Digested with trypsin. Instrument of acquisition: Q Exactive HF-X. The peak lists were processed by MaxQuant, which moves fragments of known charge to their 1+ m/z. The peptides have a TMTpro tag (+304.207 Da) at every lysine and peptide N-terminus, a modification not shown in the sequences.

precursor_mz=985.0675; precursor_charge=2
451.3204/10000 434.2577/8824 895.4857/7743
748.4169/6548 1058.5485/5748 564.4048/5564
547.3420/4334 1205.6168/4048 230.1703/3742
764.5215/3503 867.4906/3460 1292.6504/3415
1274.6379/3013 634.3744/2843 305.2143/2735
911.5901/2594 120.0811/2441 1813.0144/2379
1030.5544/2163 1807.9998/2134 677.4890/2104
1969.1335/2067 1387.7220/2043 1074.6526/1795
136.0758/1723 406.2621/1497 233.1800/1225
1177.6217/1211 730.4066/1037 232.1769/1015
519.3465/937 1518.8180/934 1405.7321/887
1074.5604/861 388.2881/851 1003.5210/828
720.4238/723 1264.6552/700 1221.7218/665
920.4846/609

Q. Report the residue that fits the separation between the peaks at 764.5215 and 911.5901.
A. Observed difference: 147.0686. Matching residue: phenylalanine (F). Residue mass: 147.0684.

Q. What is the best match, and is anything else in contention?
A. ELSNFYFSIIK
Certainty: 0.99

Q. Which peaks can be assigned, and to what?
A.
120.0811,imm(F)
136.0758,imm(Y)
305.2143,whole tag
406.2621,a1
434.2577,b1
451.3204,y1
519.3465,a2
547.3420,b2
564.4048,y2
634.3744,b3
677.4890,y3
720.4238,a4
730.4066,b4-H2O
748.4169,b4
764.5215,y4
867.4906,a5
895.4857,b5
911.5901,y5
1030.5544,a6
1058.5485,b6
1074.6526,y6
1177.6217,a7
1205.6168,b7
1221.7218,y7
1264.6552,a8
1274.6379,b8-H2O
1292.6504,b8
1387.7220,b9-H2O
1405.7321,b9
1518.8180,b10
1969.1335,precursor

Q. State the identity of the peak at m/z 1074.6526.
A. m/z 1074.6526, ion y6, the last 6 residues (YFSIIK), charge 1+.